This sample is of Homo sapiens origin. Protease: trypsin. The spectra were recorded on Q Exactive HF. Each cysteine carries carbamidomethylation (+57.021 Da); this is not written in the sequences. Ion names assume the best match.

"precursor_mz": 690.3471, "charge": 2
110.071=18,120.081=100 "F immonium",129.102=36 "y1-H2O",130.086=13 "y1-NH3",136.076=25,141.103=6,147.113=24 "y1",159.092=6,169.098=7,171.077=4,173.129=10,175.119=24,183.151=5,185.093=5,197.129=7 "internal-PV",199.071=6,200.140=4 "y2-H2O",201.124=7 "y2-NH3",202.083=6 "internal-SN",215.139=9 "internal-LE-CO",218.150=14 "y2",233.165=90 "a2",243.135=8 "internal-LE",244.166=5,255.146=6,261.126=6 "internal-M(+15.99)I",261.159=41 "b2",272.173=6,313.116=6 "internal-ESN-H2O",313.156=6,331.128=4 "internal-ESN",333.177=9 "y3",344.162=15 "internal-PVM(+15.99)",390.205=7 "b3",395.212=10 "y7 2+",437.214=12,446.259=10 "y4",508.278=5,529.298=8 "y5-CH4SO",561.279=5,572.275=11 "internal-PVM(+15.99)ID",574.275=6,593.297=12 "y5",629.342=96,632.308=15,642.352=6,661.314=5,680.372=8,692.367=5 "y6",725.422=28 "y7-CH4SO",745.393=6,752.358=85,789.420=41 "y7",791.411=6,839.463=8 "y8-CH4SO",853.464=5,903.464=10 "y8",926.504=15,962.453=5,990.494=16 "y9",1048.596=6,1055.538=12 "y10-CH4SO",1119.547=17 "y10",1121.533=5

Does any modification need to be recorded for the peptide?
Yes, oxidation on M8.

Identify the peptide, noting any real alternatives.
FLESNPVM(+15.99)IDAK
Conf.: 0.99